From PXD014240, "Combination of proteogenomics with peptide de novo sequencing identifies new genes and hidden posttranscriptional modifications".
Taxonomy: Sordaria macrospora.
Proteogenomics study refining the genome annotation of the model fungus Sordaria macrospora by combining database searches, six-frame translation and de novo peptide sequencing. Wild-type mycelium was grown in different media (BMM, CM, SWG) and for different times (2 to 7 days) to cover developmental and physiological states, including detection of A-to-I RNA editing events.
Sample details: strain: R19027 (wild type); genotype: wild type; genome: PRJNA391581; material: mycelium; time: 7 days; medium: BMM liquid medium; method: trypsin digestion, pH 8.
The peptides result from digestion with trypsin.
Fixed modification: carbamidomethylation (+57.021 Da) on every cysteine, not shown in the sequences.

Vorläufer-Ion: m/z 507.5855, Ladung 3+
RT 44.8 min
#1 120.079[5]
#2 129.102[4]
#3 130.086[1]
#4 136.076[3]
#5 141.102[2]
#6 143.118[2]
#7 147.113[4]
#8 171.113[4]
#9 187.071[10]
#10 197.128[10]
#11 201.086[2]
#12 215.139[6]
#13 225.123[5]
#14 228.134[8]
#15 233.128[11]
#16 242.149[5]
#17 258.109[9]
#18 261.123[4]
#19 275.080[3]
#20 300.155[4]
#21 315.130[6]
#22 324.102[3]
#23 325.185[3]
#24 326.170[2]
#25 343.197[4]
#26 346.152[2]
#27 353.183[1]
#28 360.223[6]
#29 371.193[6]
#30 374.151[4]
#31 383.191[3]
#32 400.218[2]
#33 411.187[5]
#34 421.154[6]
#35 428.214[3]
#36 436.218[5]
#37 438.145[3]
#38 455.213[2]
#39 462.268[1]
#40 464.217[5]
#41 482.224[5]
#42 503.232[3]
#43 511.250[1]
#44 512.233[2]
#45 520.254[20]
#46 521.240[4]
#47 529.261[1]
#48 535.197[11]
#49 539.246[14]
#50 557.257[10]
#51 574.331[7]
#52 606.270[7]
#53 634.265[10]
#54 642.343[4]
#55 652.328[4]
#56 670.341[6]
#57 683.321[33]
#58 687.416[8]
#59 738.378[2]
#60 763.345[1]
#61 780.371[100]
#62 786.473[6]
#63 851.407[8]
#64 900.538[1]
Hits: {"ELGEAGLAPYCNVK": "99%"}
Elemental formula: C66H105N17O22S; Theoretical neutral mass: 1519.7341 Da; Bonds covered: 8 of 13; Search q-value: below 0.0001; Protein: aldehyde dehydrogenase (NAD(+)) (SMACR_06449, A0A8S8ZH80); Measured neutral mass: 1519.735 Da
Marked peaks: y1 +K = 147.11; y3 +NV = 360.22; y4 +C = 520.25; y5 +Y = 683.32; y6 +P = 780.37; y7 +A = 851.41; b3 +ELG = 300.16; b6 +EAG = 557.26; b7 +L = 670.34; y1-H2O = 129.10; y1-NH3 = 130.09; y3-NH3 = 343.20; y4-NH3 = 503.23; y6-NH3 = 763.35; b2-H2O = 225.12; b4-H2O = 411.19; b5-H2O = 482.22; b6-H2O = 539.25; b7-H2O = 652.33; a2 = 215.14; a6 = 529.26; a7 = 642.34; int LG-CO = 143.12; int LG = 171.11; int GE = 187.07; int EA = 201.09; int PY-CO = 233.13; int AGL = 242.15; int GEA = 258.11; int PY = 261.12; int CN = 275.08; int GEAG = 315.13; int YC = 324.10; int LGEA = 371.19; int CNV = 374.15; int PYC = 421.15; int YCN = 438.15; int PYCN = 535.20; int PYCNV = 634.27; Y immonium = 136.08